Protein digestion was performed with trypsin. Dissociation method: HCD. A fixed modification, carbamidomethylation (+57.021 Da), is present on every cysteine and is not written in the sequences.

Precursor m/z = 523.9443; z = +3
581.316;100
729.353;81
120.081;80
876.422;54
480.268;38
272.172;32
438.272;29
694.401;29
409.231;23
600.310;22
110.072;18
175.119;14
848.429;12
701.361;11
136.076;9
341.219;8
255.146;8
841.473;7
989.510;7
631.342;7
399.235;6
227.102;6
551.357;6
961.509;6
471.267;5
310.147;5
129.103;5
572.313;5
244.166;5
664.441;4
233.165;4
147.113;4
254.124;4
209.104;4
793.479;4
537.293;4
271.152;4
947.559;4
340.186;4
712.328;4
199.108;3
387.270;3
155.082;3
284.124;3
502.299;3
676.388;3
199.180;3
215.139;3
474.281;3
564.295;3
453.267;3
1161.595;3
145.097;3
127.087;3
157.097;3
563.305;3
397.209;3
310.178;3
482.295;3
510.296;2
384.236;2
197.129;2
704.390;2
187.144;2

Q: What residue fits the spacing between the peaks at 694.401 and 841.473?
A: For a gap of 147.072, the match is phenylalanine (F), with residue mass 147.068.

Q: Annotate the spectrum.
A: 175.119 = y1 +R | 272.172 = y2 +P | 409.231 = y3 +H | 480.268 = y4 +A | 581.316 = y5 +T | 694.401 = y6 +L | 841.473 = y7 +F | 271.152 = b2 +NR | 384.236 = b3 +L | 471.267 = b4 +S | 600.310 = b5 +E | 729.353 = b6 +E | 876.422 = b7 +F | 989.510 = b8 +L | 1161.595 = b10 +TA | 255.146 = y2-17 | 563.305 = y5-18 | 564.295 = y5-17 | 676.388 = y6-18 | 254.124 = b2-17 | 712.328 = b6-17 | 572.313 = a5 | 701.361 = a6 | 848.429 = a7 | 961.509 = a8 | 187.144 = internal LT-28 | 197.129 = internal LT-18 | 209.104 = internal AH | 215.139 = internal LT | 110.072 = immonium H | 120.081 = immonium F

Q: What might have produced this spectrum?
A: NRLSEEFLTAHPR [99%]

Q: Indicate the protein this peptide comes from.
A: Tubulin-specific chaperone E (TBCE, Q15813), residues 405 to 417.